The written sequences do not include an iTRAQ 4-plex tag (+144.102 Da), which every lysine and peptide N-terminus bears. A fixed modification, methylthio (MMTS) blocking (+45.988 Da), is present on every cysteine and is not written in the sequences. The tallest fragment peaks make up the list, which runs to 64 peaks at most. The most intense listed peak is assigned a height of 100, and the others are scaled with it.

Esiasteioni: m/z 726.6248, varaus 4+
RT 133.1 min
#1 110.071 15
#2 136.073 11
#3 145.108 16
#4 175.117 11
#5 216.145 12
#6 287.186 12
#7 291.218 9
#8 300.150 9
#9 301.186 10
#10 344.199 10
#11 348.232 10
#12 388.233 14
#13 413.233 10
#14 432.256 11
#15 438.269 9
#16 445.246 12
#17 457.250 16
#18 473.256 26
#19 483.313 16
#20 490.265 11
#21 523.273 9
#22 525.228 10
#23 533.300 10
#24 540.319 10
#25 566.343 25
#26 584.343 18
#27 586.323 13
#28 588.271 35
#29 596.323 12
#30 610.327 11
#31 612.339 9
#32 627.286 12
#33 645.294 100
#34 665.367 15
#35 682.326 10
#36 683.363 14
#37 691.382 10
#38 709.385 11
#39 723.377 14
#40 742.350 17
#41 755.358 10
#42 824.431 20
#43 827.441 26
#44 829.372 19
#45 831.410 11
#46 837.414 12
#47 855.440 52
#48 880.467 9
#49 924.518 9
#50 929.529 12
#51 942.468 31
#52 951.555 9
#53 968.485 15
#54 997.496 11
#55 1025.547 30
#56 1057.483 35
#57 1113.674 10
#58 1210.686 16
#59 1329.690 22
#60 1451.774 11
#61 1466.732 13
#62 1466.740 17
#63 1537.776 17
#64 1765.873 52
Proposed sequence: AAGEDGPLLGIPMAHKDIFCTTGVR
Certainty: 0.99
Monoisotopic mass: 2902.4747 Da; Precursor error: -1.6 ppm; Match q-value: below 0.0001; Protein: Glutamyl-tRNA(Gln) amidotransferase subunit A (gatA, A0A2W1K098); Protein positions: 63-87; Measured neutral mass: 2902.470 Da
Marked peaks: 175.117 [y1], 432.256 [y4], 533.300 [y5], 829.372 [y7], 942.468 [y8], 1057.483 [y9], 1329.690 [y10], 1466.740 [y11], 1537.776 [y12], 1765.873 [y14], 968.485 [y16++], 216.145 [b1], 287.186 [b2], 344.199 [b3], 473.256 [b4], 588.271 [b5], 645.294 [b6], 742.350 [b7], 855.440 [b8], 1025.547 [b10], 627.286 [b6-H2O], 837.414 [b8-H2O], 827.441 [a8], 388.233 [KD internal], 612.339 [MAHK internal], 110.071 [imm H], 145.108 [tag ion]

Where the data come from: Species of origin: Acidithiobacillus ferrooxidans ATCC 53993. Recorded for this sample: strain: ATCC 53993; material: cells; itraq mix: control (114), adapted to 100 mM CdSO4 (115), 60 min shock in 75 mM CdSO4 (116). Protease: trypsin. The instrument used was TripleTOF 5600.